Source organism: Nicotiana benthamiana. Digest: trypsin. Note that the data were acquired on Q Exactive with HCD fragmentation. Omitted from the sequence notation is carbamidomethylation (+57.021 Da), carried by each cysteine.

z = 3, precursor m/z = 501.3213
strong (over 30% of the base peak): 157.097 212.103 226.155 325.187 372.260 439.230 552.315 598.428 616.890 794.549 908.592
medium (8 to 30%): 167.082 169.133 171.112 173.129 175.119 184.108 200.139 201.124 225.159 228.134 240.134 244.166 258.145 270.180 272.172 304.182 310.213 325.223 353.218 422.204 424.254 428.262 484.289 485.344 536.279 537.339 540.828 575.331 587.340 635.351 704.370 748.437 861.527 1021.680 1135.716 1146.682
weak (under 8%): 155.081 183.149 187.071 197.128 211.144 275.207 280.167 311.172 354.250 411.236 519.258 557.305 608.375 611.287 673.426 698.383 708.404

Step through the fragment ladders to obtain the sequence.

The precursor appears at m/z 501.3213 with charge 3+; its neutral mass is 1500.942 Da.

The y ladder begins at 19.018 (water plus a proton) and is read from the C-terminus:
y2 275.207: +256.189 = a gap consistent with K + K
y3 372.260: +97.053 = P
y4 485.344: +113.084 = L/I
y5 598.428: +113.084 = L/I
y7 794.549: +196.121 = a gap consistent with P + V
y8 908.592: +114.043 = N
y9 1021.680: +113.088 = L/I
y10 1135.716: +114.036 = N
The gap from the last y ion to the whole peptide (MH+) is 366.23, which corresponds to a gap of unknown composition

b series, read from the N-terminus, beginning at a proton (1.007):
b ion 157.097: +156.090 = a gap consistent with R, or G + V
b ion 270.180: +113.083 = L/I
b ion 708.404: +438.224 = a gap of unknown composition

Given the precursor mass, the b ion at 270.180 and the y ion at 1135.716 break bonds that are 97.06 apart: P

What the steps support is [gap 156.090]LPNLN[gap 196.121]LLP[gap 256.189]; they leave the rest open. L stands for leucine or isoleucine, which have the same mass.

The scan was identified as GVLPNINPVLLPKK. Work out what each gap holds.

156.090 = GV (calculated 156.090)
196.121 = PV (calculated 196.121)
256.189 = KK (calculated 256.190)
Whole peptide: calculated 1500.939 Da, measured 1500.942.

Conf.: 0.99
Assigned peaks: 157.097: b2 | 169.133: int. PV-CO | 183.149: int. LP-CO | 184.108: int. PN-CO | 197.128: int. PV | 200.139: int. NI-CO | 211.144: int. LP | 212.103: int. PN | 226.155: int. PK | 228.134: int. NI | 270.180: b3 | 275.207: y2 | 310.213: int. VLP | 311.172: int. NPV | 325.187: int. LPN | 354.250: y3-H2O | 372.260: y3 | 424.254: int. VLPN | 439.230: int. PNIN | 485.344: y4 | 536.279: int. PNINP | 598.428: y5 | 608.375: y11-NH3^2+ | 616.890: y11^2+ | 635.351: int. PNINPV | 673.426: y12^2+ | 708.404: b7 | 794.549: y7 | 908.592: y8 | 1021.680: y9 | 1135.716: y10